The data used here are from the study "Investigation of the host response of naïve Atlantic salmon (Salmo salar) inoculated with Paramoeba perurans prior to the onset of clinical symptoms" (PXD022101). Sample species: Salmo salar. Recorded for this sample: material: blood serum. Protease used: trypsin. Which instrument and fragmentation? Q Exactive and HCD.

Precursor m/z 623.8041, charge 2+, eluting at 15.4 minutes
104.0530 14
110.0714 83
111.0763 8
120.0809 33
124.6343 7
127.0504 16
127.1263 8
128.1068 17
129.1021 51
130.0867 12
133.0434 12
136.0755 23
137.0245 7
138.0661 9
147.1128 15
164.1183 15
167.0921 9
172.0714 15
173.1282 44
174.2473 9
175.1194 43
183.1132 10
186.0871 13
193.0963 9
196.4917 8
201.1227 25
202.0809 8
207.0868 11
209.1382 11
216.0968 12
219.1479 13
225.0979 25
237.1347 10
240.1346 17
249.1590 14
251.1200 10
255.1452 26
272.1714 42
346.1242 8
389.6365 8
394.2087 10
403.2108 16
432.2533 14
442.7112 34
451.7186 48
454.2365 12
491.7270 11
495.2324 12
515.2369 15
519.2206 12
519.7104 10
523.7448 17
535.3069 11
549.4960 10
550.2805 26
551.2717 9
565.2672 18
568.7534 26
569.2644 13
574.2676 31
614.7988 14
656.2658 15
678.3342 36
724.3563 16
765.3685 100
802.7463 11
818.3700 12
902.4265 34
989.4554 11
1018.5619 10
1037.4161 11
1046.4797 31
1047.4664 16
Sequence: VTGSHSQFMPR
ID confidence: 99%
Other candidates: n/a
Modifications: none
Theoretical neutral mass: 1245.5924 Da
Mass error: +1.0 ppm
Intensity explained: 61%
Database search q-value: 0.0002
Neutral mass: 1245.594 Da
Residues whose order the peaks leave open: none
Peak assignments:
y1	175.1194
y2	272.1714
y3	403.2108
y4	550.2805
y5	678.3342
y6	765.3685
y7	902.4265
y7++	451.7186
y8	989.4554
y8++	495.2324
y9	1046.4797
y9++	523.7448
y10++	574.2676
b2	201.1227
b6	569.2644
y2-NH3	255.1452
y7-H2O++	442.7112
y9-NH3++	515.2369
y10-H2O++	565.2672
b2-H2O	183.1132
b3-H2O	240.1346
a2	173.1282
precursor-H2O++	614.7988
internal SH-H2O	207.0868
internal SQ	216.0968
internal SH	225.0979
imm. M	104.0530
imm. H	110.0714
imm. F	120.0809
imm. H 13C	111.0763